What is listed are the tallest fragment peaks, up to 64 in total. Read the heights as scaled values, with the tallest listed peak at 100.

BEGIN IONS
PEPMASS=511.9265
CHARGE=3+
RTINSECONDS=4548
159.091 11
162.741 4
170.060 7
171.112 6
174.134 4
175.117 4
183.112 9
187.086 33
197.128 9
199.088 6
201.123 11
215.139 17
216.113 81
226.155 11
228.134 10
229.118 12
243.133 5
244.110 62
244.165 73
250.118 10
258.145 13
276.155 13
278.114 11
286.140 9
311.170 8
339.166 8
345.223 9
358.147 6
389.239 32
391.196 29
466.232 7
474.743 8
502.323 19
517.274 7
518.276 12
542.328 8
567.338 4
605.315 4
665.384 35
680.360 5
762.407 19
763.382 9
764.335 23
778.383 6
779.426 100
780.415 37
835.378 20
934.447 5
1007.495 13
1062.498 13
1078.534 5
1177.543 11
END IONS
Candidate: IDGAVAPDHWLDPK
Posterior probability: 90%
Modifications: none | Bonds covered: 6 of 13 | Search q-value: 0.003 | Neutral mass: 1532.758 Da
What each peak is: imm. W (159.091) | a2 (201.123) | y2-H2O (226.155) | b2 (229.118) | y2 (244.165) | a3 (258.145) | b3 (286.140) | b4-H2O (339.166) | y6-NH3 (778.383) | y8 (1007.495) | b10 (1062.498) | y9 (1078.534)

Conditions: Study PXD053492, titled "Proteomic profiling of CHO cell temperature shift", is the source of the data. Species sampled: Cricetulus griseus. Sample details: strain: CHO-K1 (monoclonal antibody producing); material: cells; medium: SFM-II; treatment: 37 °C (no shift). Protease for the digest: trypsin. Instrument and fragmentation method: Orbitrap Eclipse, HCD.